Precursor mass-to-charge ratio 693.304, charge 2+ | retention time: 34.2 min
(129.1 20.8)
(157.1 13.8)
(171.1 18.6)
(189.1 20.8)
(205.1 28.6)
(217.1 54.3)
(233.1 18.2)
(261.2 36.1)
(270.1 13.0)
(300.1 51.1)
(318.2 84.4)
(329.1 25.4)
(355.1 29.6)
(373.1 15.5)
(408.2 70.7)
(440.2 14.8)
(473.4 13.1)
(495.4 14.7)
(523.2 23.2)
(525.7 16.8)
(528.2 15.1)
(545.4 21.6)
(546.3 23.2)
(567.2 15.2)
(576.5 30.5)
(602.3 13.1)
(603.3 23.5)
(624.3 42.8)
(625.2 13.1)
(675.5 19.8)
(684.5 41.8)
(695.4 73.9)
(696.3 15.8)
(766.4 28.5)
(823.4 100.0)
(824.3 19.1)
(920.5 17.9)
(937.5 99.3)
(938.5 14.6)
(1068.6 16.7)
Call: TDTMNGAATDFGGK 99%
Molecular formula: C56H88N16O23S
Calculated monoisotopic mass: 1384.5929 Da
Intensity explained: 75%
Bonds covered: 10 of 13
Termini: one end was not made by the enzyme
Assignments:
m/z 129.1: y1-H2O
m/z 189.1: a2
m/z 217.1: b2
m/z 261.2: y3
m/z 300.1: b3-H2O
m/z 318.2: b3
m/z 408.2: y4
m/z 523.2: y5
m/z 525.7: y11-H2O^2+
m/z 546.3: b5-NH3
m/z 602.3: b6-H2O
m/z 603.3: b6-NH3
m/z 624.3: y6
m/z 625.2: y6 iso1
m/z 684.5: precursor-H2O^2+
m/z 695.4: y7
m/z 696.3: y7 iso1
m/z 766.4: y8
m/z 823.4: y9
m/z 824.3: y9 iso1
m/z 920.5: y10-NH3
m/z 937.5: y10
m/z 938.5: y10 iso1
m/z 1068.6: y11

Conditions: The study's record names Rhizobium sp. Leaf68 and Sphingomonas sp. Leaf257. Protease: trypsin. Instrument = Orbitrap Fusion; fragmentation = HCD. Expect fragment mass errors of up to 0.5 m/z.